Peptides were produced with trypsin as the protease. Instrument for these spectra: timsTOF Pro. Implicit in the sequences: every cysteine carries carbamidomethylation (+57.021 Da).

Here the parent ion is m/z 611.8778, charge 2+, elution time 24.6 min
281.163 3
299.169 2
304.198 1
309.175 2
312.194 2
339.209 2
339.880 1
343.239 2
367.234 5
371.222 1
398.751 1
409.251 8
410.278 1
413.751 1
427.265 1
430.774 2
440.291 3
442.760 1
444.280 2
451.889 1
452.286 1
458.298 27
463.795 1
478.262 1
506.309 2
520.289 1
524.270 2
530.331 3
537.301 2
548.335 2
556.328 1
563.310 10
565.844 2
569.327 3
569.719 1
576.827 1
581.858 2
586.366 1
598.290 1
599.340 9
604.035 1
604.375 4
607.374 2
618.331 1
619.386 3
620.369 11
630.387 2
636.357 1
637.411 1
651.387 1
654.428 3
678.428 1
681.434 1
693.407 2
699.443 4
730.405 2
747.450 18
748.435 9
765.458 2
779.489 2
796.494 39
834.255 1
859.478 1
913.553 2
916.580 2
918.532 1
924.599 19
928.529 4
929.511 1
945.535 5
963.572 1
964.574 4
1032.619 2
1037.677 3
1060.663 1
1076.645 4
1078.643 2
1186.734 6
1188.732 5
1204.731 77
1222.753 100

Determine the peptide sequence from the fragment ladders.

The precursor appears at m/z 611.8778 with charge 2+; its neutral mass is 1221.741 Da.

In the y series, reading runs from the C-terminus and begins at water plus a proton (19.018):
y ion 458.298: +439.280 = a gap, left open
y ion 586.366: +128.068 = Q
y ion 699.443: +113.077 = L/I
y ion 796.494: +97.051 = P
y ion 924.599: +128.105 = K
y ion 1037.677: +113.078 = L/I
Last y ion to MH+: 185.07 = a gap, perhaps A + N, or G + Q

In the b series, reading runs from the N-terminus and begins at a proton (1.007):
b ion 299.169: +298.162 = a gap, left open
b ion 427.265: +128.096 = K
b ion 637.411: +210.146 = a gap, perhaps L/I + P
b ion 765.458: +128.047 = Q
b ion 963.572: +198.114 = a gap, perhaps P + T
b ion 1076.645: +113.073 = L/I
From the end of the b ladder to the whole peptide (MH+, less water): 128.09 = K

Putting the steps together: <gap 185.07>LKPLQ<gap 198.114>LK. This is not a full sequence. L stands for leucine or isoleucine, which have the same mass.

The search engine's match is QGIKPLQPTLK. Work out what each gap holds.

- QG: calculated 185.080, observed 185.07
- PT: calculated 198.100, observed 198.114
Peptide mass: 1221.745 Da (calculated).

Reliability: almost certain
Peaks accounted for: y4 458.298, y5 +Q 586.366, y6 +L 699.443, y7 +P 796.494, y7++ 398.751, y8 +K 924.599, y9 +I 1037.677, b3 +QGI 299.169, b4 +K 427.265, b6 +PL 637.411, b7 +Q 765.458, b9 +PT 963.572, b10 +L 1076.645, y3-H2O 343.239, y4-H2O 440.291, y5-NH3 569.327, y6-H2O 681.434, b3-H2O 281.163, b4-H2O 409.251, b5-H2O 506.309, b6-H2O 619.386, b6-NH3 620.369, b7-H2O 747.450, b7-NH3 748.435, b9-H2O 945.535, parent 1222.753, internal-PTL 312.194, internal-PLQPT 537.301